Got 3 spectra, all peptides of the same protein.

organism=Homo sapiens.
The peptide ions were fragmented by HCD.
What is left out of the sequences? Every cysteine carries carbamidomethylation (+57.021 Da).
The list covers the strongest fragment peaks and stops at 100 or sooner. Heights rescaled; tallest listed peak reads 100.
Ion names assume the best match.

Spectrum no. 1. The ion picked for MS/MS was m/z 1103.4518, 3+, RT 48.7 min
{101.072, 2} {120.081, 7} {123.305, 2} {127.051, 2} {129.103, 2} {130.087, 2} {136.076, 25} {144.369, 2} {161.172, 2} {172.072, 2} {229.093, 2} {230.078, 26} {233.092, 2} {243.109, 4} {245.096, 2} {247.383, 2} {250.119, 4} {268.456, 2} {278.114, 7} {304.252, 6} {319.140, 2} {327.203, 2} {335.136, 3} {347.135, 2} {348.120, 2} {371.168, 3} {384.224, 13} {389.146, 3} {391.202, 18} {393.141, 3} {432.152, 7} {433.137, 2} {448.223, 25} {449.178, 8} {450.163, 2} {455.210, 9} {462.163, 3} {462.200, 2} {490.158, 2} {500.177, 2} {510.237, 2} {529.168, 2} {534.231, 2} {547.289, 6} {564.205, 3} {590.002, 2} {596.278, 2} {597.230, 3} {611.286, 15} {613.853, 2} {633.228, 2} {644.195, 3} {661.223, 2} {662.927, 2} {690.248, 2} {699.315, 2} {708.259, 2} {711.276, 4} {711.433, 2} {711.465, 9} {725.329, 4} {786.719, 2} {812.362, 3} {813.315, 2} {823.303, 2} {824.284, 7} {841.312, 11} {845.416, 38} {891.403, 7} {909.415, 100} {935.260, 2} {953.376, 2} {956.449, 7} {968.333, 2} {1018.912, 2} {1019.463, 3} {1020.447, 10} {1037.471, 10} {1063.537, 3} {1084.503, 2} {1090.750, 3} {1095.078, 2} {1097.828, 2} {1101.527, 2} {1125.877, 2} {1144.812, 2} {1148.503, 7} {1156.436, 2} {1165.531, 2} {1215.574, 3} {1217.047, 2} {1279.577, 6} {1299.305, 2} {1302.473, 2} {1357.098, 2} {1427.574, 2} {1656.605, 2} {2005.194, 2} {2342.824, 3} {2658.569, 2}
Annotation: 391.202 = y3, 448.223 = y4, 611.286 = y5, 725.329 = y6, 812.362 = y7, 909.415 = y8, 455.210 = y8²⁺, 1037.471 = y9, 1165.531 = y10, 1279.577 = y11, 230.078 = b2, 393.141 = b3, 450.163 = b4, 564.205 = b6, 841.312 = b8, 1156.436 = b12, 129.103 = y1-H2O, 130.087 = y1-NH3, 327.203 = y3-CH4SO, 384.224 = y4-CH4SO, 547.289 = y5-CH4SO, 845.416 = y8-CH4SO, 891.403 = y8-H2O, 1019.463 = y9-H2O, 1020.447 = y9-NH3, 510.237 = y9-H2O²⁺, 1101.527 = y10-CH4SO, 1148.503 = y10-NH3, 1215.574 = y11-CH4SO, 432.152 = b4-H2O, 433.137 = b4-NH3, 490.158 = b5-NH3, 661.223 = b7-NH3, 823.303 = b8-H2O, 824.284 = b8-NH3, 968.333 = b10-NH3, 1302.473 = b13-NH3, 813.315 = a8, 172.072 = internal-GN, 229.093 = internal-GGN, 243.109 = internal-NQ, 245.096 = internal-PM(ox), 250.119 = internal-NY-CO, 278.114 = internal-NY, 319.140 = internal-FGN, 335.136 = internal-NYG, 371.168 = internal-NQQ, 449.178 = internal-GNYN, 462.200 = internal-PSNY, 534.231 = internal-YNQQ, 101.072 = immonium Q, 120.081 = immonium F, 136.076 = immonium Y
Candidates:
- DNYGGGNYGSGNYNDFGNYNQQPSNYGPM(ox)K | high, 99%

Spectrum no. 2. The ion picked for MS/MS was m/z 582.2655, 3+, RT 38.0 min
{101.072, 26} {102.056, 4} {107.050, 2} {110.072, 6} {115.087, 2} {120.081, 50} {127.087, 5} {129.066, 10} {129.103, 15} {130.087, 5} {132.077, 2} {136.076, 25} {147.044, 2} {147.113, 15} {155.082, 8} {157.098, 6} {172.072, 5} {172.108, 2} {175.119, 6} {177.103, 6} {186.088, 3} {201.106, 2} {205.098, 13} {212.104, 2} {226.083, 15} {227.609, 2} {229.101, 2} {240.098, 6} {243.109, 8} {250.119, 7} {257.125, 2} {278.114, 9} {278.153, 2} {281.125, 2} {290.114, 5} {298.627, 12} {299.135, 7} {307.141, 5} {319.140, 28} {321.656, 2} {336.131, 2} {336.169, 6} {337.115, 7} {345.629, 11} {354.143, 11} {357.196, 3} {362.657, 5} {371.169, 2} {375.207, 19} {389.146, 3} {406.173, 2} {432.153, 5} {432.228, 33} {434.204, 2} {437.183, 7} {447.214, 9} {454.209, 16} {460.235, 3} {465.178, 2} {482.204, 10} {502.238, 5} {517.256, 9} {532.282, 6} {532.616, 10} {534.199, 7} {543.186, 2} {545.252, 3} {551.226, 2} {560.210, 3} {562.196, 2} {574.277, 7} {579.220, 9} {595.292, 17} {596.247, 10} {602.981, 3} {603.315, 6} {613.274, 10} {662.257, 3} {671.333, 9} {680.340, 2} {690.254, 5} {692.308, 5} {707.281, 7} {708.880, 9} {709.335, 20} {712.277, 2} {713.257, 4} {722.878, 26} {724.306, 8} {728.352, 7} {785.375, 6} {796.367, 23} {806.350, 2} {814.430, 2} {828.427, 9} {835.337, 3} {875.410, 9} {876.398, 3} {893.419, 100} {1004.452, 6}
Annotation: 147.113 = y1, 278.153 = y2, 375.207 = y3, 432.228 = y4, 595.292 = y5, 709.335 = y6, 796.367 = y7, 893.419 = y8, 447.214 = y8²⁺, 205.098 = b2, 319.140 = b3, 482.204 = b4, 596.247 = b5, 724.306 = b6, 129.103 = y1-H2O, 130.087 = y1-NH3, 357.196 = y3-H2O, 692.308 = y6-NH3, 875.410 = y8-H2O, 876.398 = y8-NH3, 1004.452 = y9-NH3, 502.238 = y9-H2O²⁺, 465.178 = b4-NH3, 579.220 = b5-NH3, 707.281 = b6-NH3, 835.337 = b7-NH3, 177.103 = a2, 454.209 = a4, 127.087 = internal-GP-CO, 155.082 = internal-GP, 172.072 = internal-GN, 201.106 = internal-PM-CO, 229.101 = internal-PM, 243.109 = internal-NQ, 250.119 = internal-NY-CO, 257.125 = internal-QQ, 278.114 = internal-NY, 281.125 = internal-PSN-H2O, 299.135 = internal-PSN, 371.169 = internal-NQQ, 406.173 = internal-YNQ, 101.072 = immonium Q, 120.081 = immonium F, 136.076 = immonium Y
Candidates:
- FGNYNQQPSNYGPMK | high, 99%

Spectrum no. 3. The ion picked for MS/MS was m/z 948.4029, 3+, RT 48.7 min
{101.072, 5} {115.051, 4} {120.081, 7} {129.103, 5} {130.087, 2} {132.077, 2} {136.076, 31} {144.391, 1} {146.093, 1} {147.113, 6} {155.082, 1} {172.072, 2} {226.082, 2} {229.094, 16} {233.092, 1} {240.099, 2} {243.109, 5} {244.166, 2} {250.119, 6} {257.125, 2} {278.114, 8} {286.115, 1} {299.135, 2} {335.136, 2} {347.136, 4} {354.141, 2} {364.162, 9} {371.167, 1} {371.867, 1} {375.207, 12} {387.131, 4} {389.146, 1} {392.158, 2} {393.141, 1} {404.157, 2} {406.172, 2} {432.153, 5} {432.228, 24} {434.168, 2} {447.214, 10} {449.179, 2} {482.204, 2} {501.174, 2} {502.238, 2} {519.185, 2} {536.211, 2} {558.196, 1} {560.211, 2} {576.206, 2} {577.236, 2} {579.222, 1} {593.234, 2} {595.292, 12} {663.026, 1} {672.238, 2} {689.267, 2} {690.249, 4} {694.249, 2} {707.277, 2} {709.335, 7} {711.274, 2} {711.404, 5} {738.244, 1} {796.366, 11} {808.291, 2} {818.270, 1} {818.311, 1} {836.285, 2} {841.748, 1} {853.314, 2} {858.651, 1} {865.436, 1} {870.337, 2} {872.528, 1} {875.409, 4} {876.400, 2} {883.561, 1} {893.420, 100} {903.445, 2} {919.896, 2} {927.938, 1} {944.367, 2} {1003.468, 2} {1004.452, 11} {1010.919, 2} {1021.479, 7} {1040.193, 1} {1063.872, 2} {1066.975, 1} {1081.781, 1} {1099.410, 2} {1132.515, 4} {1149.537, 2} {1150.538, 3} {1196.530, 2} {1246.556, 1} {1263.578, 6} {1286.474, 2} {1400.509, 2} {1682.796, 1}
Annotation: 147.113 = y1, 375.207 = y3, 432.228 = y4, 595.292 = y5, 709.335 = y6, 796.366 = y7, 893.420 = y8, 447.214 = y8²⁺, 1021.479 = y9, 1149.537 = y10, 1263.578 = y11, 115.051 = b2, 229.094 = b3, 392.158 = b4, 449.179 = b5, 536.211 = b6, 593.234 = b7, 707.277 = b8, 870.337 = b9, 1099.410 = b11, 129.103 = y1-H2O, 130.087 = y1-NH3, 875.409 = y8-H2O, 876.400 = y8-NH3, 1003.468 = y9-H2O, 1004.452 = y9-NH3, 502.238 = y9-H2O²⁺, 1132.515 = y10-NH3, 1246.556 = y11-NH3, 432.153 = b5-NH3, 519.185 = b6-NH3, 576.206 = b7-NH3, 689.267 = b8-H2O, 690.249 = b8-NH3, 853.314 = b9-NH3, 1286.474 = b13-NH3, 1400.509 = b14-NH3, 364.162 = a4, 155.082 = internal-GP, 172.072 = internal-GN, 243.109 = internal-NQ, 250.119 = internal-NY-CO, 257.125 = internal-QQ, 278.114 = internal-NY, 299.135 = internal-PSN, 335.136 = internal-GNY, 371.167 = internal-NQQ, 393.141 = internal-YND, 406.172 = internal-YNQ, 434.168 = internal-NDFG, 482.204 = internal-FGNY, 101.072 = immonium Q, 120.081 = immonium F, 136.076 = immonium Y, 1150.538 = y10 iso1
Candidates:
- GGNYGSGNYNDFGNYNQQPSNYGPMK | high, 99%

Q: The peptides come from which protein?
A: Heterogeneous nuclear ribonucleoproteins A2/B1 (HNRNPA2B1, P22626).

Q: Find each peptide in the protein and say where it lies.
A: DNYGGGNYGSGNYNDFGNYNQQPSNYGPMK (288-317), GGNYGSGNYNDFGNYNQQPSNYGPMK (292-317), FGNYNQQPSNYGPMK (303-317).

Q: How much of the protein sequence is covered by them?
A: Coverage by residue: 30 of 353 (8%).